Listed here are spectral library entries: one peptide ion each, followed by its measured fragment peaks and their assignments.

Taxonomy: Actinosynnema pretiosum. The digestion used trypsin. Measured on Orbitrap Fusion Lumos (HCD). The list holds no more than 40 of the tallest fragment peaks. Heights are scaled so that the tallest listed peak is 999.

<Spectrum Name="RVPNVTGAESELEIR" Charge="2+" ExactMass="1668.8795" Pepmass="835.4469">
<mz>112.087 126.127 127.131 157.108 158.092 175.119 211.155 212.103 226.162 228.181 239.150 256.176 271.176 288.202 311.171 412.226 530.328 640.338 724.412 746.404 795.445 826.931 896.497 924.487 1003.499 1029.518 1030.509 1095.528 1104.549 1112.565 1123.530 1140.561 1203.618 1225.651 1317.664 1337.680 1354.698 1382.685 1414.717 1515.723</mz>
<y>147 544 959 163 153 598 999 325 336 315 185 163 166 752 150 141 187 240 147 230 117 182 129 233 241 127 175 116 330 352 120 535 141 134 128 140 450 303 547 336</y>
<label>"R-NH3 immonium" "" "" "y1-H2O" "y1-NH3" "y1" "" "int. PN" "" "a2" "b2-NH3" "b2" "y2-NH3" "y2" "int. VPN" "" "y4" "" "b7" "y6" "b8" "parent-NH3++" "a9" "b9" "y9" "" "" "" "y10" "a11" "b11-NH3" "b11" "y11" "" "y12" "" "a13" "b13" "y13" ""</label>
</Spectrum>
Match confidence: 98%

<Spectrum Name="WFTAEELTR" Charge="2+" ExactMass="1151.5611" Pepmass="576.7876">
<mz>120.080 126.128 127.131 130.065 132.080 159.091 170.060 173.092 175.119 187.086 201.086 232.111 234.127 244.111 259.091 259.139 261.138 276.165 289.133 302.132 306.159 317.128 330.128 346.154 372.171 372.224 389.250 400.164 431.178 493.732 518.292 629.324 647.335 718.372 775.394 801.406 819.419 829.407 948.476 966.488</mz>
<y>78 56 148 138 93 526 313 63 216 65 59 65 387 185 69 103 155 67 581 69 275 83 72 59 69 56 175 63 90 66 262 55 210 402 130 63 999 54 102 505</y>
<label>"F immonium" "" "" "" "" "W immonium" "" "int. TA" "y1" "" "int. AE" "" "" "" "int. EE" "y2-NH3" "" "y2" "" "int. TAE" "a2" "" "int. AEE" "" "" "y3-NH3" "y3" "" "int. TAEE" "" "y4" "y5-H2O" "y5" "y6" "" "y7-H2O" "y7" "" "y8-H2O" "y8"</label>
</Spectrum>
Match confidence: 99%